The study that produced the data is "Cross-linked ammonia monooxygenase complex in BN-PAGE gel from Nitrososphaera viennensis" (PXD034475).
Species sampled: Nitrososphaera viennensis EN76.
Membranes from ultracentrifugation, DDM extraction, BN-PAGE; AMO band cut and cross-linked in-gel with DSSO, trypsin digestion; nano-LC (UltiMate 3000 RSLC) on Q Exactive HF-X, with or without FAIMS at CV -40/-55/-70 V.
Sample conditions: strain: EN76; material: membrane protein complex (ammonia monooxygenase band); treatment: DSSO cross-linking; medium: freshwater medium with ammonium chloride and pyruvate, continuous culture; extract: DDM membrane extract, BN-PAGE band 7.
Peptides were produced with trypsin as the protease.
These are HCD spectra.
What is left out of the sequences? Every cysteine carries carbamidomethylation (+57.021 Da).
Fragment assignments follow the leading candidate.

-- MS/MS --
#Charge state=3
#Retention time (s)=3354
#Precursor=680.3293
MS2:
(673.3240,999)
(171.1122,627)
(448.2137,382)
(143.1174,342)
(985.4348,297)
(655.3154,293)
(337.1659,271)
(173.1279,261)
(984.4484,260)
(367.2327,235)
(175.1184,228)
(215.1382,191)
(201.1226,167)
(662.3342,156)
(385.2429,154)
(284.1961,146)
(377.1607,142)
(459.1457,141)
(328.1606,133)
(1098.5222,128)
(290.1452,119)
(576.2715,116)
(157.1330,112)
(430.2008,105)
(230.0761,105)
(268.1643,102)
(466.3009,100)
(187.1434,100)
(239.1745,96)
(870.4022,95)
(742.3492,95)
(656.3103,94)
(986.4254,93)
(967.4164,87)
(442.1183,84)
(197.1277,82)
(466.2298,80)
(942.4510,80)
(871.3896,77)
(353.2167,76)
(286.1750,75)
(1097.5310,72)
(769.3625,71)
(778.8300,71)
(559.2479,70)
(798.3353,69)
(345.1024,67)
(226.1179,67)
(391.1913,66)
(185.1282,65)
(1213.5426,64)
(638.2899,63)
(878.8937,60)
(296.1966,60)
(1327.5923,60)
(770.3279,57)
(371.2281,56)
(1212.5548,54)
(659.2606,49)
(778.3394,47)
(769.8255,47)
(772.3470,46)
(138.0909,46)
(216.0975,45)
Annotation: 143.1174 = a(2), 157.1330 = int. AI-CO, 171.1122 = b(2), 173.1279 = int. TV-CO, 175.1184 = y(1), 185.1282 = int. AI, 187.1434 = int. IT-CO, 197.1277 = int. IT-H2O, 201.1226 = int. TV, 215.1382 = int. IT, 216.0975 = y(4)-NH3++, 226.1179 = int. PQ, 230.0761 = int. ND, 268.1643 = int. AIT-H2O, 284.1961 = b(3), 286.1750 = int. AIT, 290.1452 = y(2), 328.1606 = y(6)-H2O++, 337.1659 = y(6)++, 345.1024 = int. DND, 367.2327 = b(4)-H2O, 385.2429 = b(4), 391.1913 = y(3), 430.2008 = y(4)-H2O, 448.2137 = y(4), 459.1457 = int. NDND, 466.3009 = b(5)-H2O, 559.2479 = y(5)-NH3, 576.2715 = y(5), 655.3154 = y(6)-H2O, 673.3240 = y(6), 769.3625 = y(7)-H2O, 769.8255 = y(14)-NH3++, 770.3279 = y(14)-NH3++ isotope, 778.3394 = y(14)++, 870.4022 = y(8), 942.4510 = b(9), 967.4164 = y(9)-NH3, 984.4484 = y(9), 1097.5310 = y(10), 1212.5548 = y(11)
Top hit: VAITVNDNDLNT[Dehydrated]NPQGTDR (moderate)
Neutral mass: 2037.966 Da